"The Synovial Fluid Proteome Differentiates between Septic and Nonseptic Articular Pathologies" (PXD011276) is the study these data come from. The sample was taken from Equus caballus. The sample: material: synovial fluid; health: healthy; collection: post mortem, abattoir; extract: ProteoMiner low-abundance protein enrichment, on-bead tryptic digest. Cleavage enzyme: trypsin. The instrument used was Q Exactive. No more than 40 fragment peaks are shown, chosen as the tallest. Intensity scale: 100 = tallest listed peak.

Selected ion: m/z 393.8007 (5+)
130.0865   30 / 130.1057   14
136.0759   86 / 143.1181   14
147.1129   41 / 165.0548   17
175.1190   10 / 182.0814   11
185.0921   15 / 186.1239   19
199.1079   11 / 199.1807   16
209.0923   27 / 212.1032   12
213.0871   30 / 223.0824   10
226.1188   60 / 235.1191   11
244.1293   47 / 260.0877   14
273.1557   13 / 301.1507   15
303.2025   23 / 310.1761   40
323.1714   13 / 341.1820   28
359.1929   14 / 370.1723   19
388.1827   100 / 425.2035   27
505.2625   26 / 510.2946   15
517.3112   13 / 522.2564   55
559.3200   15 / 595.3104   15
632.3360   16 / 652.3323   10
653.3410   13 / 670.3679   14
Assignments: 136.0759 Imm-Y | 182.0814 y1 | 273.1557 b3 | 301.1507 int GKD | 310.1761 y2 | 341.1820 int KDP | 370.1723 b4-H2O | 388.1827 b4 | 425.2035 y3 | 522.2564 y4 | 595.3104 b16+++ | 652.3323 int PNHFR
Likeliest peptide: SGKDPNHFRPHGLPDKY (90%)
PTMs: none
Molecular formula: C88H129N27O25
Precursor mass error: +0.9 ppm
Backbone bonds with an ion: 6 of 16
Measured neutral mass: 1963.967 Da
Residues whose order the peaks leave open: S1-K3, P5-L13